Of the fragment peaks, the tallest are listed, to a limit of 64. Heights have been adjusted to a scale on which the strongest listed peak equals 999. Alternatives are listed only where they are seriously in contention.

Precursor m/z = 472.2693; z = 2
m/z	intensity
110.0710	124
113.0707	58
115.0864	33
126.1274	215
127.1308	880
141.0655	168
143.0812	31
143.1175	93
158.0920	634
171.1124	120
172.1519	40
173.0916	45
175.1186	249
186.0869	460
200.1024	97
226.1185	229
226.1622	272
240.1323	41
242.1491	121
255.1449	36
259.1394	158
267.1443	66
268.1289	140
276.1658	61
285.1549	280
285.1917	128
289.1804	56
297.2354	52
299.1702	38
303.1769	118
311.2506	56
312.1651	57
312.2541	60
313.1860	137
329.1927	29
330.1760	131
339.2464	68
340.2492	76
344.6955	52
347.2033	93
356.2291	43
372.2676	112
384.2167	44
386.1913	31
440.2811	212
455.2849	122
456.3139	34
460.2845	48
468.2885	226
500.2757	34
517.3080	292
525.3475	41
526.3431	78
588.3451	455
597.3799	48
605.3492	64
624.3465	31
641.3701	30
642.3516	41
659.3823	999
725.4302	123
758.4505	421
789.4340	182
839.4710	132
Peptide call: NAVAAGLATR
How sure: confident
Chemical formula: C39H70N14O13 | Precursor mass error: -0.7 ppm | Bonds covered: 8 of 9 | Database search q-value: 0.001 | Source protein: S-adenosylmethionine synthase (metK, A0AA45L8Z2) | Location: 301-310 | Organism: Actinosynnema pretiosum | Measured neutral mass: 942.524 Da | Order not fixed by the main ion series: N1-A2
Annotation: 115.09 -> AA-CO internal, 143.08 -> AA internal, 143.12 -> AV-CO internal, 158.09 -> a2, 171.11 -> AV internal, 173.09 -> AT internal, 175.12 -> y1, 186.09 -> b2, 200.10 -> AAG internal, 242.15 -> AVA internal, 259.14 -> y2-NH3, 267.14 -> b3-H2O, 268.13 -> b3-NH3, 276.17 -> y2, 285.15 -> b3, 299.17 -> VAAG internal, 313.19 -> AVAA internal, 329.19 -> y3-H2O, 330.18 -> y3-NH3, 347.20 -> y3, 460.28 -> y4, 517.31 -> y5, 588.35 -> y6, 641.37 -> y7-H2O, 642.35 -> y7-NH3, 659.38 -> y7, 758.45 -> y8

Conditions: Sampled organism(s): Actinosynnema pretiosum. The study asks which proteins of the ansamitocin P-3 (AP-3) producer Actinosynnema pretiosum bind its own product. Cell lysates were photo-crosslinked with an AP-3-derived diazirine-alkyne probe (QG-YNE) or a control probe lacking AP-3 (dead-YNE), enriched on streptavidin, and compared by TMT 2-plex in three assays with different UV exposure times. Sample conditions: strain: ATCC 31280; material: mycelium cell lysate; genotype: wild type; extract: photoaffinity probe pull-down, streptavidin enrichment; tmt mix: dead-YNE control probe (126) and QG-YNE AP-3 probe (127). Proteolytic enzyme: trypsin. Tandem mass spectra were obtained on Orbitrap Fusion Lumos by means of HCD fragmentation.